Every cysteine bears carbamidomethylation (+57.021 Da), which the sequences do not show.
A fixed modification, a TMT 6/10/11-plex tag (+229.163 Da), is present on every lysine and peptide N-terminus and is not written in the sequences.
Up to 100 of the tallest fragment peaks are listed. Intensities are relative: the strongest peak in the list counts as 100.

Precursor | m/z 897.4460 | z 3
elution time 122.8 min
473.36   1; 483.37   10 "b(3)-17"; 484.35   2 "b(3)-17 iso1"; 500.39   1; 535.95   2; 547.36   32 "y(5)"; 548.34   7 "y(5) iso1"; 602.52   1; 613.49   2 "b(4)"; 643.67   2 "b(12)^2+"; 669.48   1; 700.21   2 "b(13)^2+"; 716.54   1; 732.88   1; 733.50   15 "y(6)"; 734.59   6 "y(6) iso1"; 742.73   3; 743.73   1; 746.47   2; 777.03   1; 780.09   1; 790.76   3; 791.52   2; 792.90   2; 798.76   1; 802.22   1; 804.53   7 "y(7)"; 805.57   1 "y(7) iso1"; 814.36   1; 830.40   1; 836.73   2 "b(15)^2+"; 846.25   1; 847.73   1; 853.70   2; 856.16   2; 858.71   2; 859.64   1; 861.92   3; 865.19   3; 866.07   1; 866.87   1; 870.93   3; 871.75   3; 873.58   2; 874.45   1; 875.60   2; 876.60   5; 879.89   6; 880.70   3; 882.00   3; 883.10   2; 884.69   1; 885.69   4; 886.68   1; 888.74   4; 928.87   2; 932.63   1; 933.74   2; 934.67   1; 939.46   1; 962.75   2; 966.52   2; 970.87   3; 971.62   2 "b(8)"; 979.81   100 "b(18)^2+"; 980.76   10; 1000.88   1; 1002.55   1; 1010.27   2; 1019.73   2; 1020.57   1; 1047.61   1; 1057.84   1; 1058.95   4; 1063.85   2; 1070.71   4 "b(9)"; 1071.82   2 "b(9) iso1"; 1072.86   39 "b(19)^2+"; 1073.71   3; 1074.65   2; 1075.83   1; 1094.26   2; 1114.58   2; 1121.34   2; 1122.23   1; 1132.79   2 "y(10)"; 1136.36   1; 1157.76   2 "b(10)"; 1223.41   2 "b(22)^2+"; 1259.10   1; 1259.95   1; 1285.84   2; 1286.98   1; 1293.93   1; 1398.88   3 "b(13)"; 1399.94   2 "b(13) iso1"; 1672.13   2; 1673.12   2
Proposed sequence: GNVLEGGDVSGALCISQAWPGM[Oxidation]AR
Confidence: almost certain, 98%
Molecular formula: C111[13C]4H185N32[15N]O37S2
Bonds covered: 12 of 23
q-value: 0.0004
Species: Mus musculus
Neutral mass: 2689.316 Da

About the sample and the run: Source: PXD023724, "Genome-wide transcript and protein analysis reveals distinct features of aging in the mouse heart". Organism(s): Mus musculus. Conditions of this sample: strain: Diversity Outbred; material: heart; mixed in run: 10 mice of ages 6, 12 and 18 months, both sexes. The proteins were cleaved with trypsin. Recorded with CID fragmentation (instrument: Orbitrap Fusion). MS2 resolution: low (0.5 m/z tolerance).